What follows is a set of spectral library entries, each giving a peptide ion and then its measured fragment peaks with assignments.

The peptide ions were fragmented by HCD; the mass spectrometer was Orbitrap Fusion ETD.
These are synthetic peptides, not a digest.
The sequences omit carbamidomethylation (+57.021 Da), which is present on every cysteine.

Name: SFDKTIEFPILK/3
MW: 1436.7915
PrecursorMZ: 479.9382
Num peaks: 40
102.055 7 immonium E
120.081 69 immonium F
129.102 42 y1-H2O+
130.086 8 y1-NH3+
147.113 21 y1+
157.133 6
183.149 13 internal PI-CO
207.113 100 a2+
211.145 15 internal PI
226.119 17
235.108 12 b2+
235.670 21 y4++
242.186 7 y2-H2O+
244.129 15 internal DK
260.197 34 y2+
274.122 7
324.227 9 internal PIL
332.686 6
345.177 8 internal DKT
373.281 8 y3+
430.259 10
470.334 60 y4+
471.344 12 y4+ isotope
478.230 7 b4+
544.839 7 y9++
579.275 12 b5+
593.352 6 y10-H2O++
593.848 7 y10-H2O++ isotope
602.353 16 y10++
617.403 27 y5+
675.886 8 y11++
676.390 9 y11++ isotope
686.444 16
692.358 6 b6+
728.430 6 y6-H2O+
746.445 21 y6+
821.404 14 b7+
846.478 10
859.526 13 y7+
960.575 23 y8+
How sure: high

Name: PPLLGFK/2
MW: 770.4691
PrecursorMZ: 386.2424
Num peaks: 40
110.071 3
120.081 25 immonium F
126.055 5
129.102 34 y1-H2O+
130.086 17 y1-NH3+
147.113 24 y1+
167.118 3 a2+
175.119 4
183.149 20 internal PL-CO
195.113 4 b2+
211.144 19 internal PL
212.142 3
268.165 2
276.171 3 y2-H2O+
284.197 3 internal LLG
294.181 9 y2+
302.150 2
308.197 7 b3+
324.229 6 internal PLL
337.715 34 y6++
351.203 30 y3+
353.257 2
365.219 2
381.250 10 internal PLLG
403.272 3 b4-H2O+
415.234 5
421.281 5 b4+
450.307 2 a5+
464.287 39 y4+
478.303 9 b5+
500.323 11
528.318 8 internal PLLGF
546.330 5
577.371 24 y5+
597.376 13 a6+
625.373 4 b6+
643.385 4
656.419 4
657.403 2 y6-NH3+
674.424 100 y6+
How sure: high

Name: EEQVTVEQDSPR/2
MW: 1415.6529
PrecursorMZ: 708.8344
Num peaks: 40
101.071 14 immonium Q
129.101 5
178.219 6
200.139 5 internal QV-CO
201.123 4 internal VT
228.134 5 internal QV
231.097 5 a2+
240.096 2 internal EQ-H2O
240.134 2
241.082 15 b2-H2O+
258.107 8 internal EQ
259.092 6 b2+
272.172 8 y2+
359.204 15 y3+
369.140 53 b3-H2O+
387.151 24 b3+
440.217 7
458.222 2 a4+
468.209 5 b4-H2O+
474.231 8 y4+
486.220 6 b4+
551.244 12
552.237 2
569.255 12 b5-H2O+
570.788 13 y10-H2O++
587.267 2 b5+
602.290 18 y5+
650.312 5
668.324 4 b6-H2O+
686.345 4
699.340 5
699.843 10
700.333 6
713.316 2 y6-H2O+
731.332 54 y6+
830.400 39 y7+
913.438 4 y8-H2O+
931.448 100 y8+
1030.517 34 y9+
1158.572 10 y10+
How sure: high